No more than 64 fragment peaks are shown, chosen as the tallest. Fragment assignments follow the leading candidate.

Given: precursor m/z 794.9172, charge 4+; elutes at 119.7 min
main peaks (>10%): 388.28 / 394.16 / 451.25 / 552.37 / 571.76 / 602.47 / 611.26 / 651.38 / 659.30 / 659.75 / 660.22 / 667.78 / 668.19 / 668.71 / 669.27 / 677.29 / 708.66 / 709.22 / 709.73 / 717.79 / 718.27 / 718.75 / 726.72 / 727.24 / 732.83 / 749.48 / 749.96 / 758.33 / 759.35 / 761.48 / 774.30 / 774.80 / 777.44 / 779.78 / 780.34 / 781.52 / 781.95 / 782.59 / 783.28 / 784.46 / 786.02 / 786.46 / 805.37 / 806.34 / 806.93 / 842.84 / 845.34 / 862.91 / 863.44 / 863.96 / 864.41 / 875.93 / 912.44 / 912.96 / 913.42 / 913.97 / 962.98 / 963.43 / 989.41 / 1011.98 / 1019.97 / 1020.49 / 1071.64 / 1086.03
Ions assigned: 451.25 = y1 +K[TMTpro], 552.37 = y2 +T, 651.38 = y3 +V, 806.34 = y11++, 863.44 = y12++ +L, 912.44 = y13++ +V, 963.43 = y14++ +T, 1020.49 = y15++ +N, 805.37 = b4, 677.29 = b9++, 783.28 = b11++ +VL, 761.48 = y4-H2O, 989.41 = b6-H2O
Interpretation: EENK[TMTpro]SDMNTVLNYIFSHAQVTK[TMTpro] (confident, 99%)
Modified residues: a TMTpro tag on K4 and a TMTpro tag on K22 | Elemental formula: C127[13C]14H224N32[15N]4O44S | Theoretical neutral mass: 3175.6469 Da | Precursor mass error: -2.3 ppm | Intensity explained: 28% | Cleavages seen: 9 of 21 | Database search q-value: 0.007 | Taxon: Homo sapiens | Observed mass: 3175.640 Da

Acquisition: Organism: Homo sapiens. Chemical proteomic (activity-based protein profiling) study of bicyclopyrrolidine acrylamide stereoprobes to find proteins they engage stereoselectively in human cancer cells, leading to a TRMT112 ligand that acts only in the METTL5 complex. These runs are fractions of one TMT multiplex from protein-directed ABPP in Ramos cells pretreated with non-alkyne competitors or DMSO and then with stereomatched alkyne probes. Sample details: strain: Ramos; material: cells; extract: streptavidin enrichment of probe-labelled proteins (protein-directed ABPP); method: TMT multiplex, MS3, Orbitrap; multiplexed conditions: DMSO or competitors FWG-1A, FWG-1B, FWG-2A, FWG-2B (50 µM, 3 h) followed by alkyne probes FWG-3A, FWG-3B, FWG-4A, FWG-4B (10 µM, 1 h); fraction: 10. Protein cleavage by trypsin. Fragmentation technique: CID. Fragment masses are of low resolution, good to about 0.5 m/z.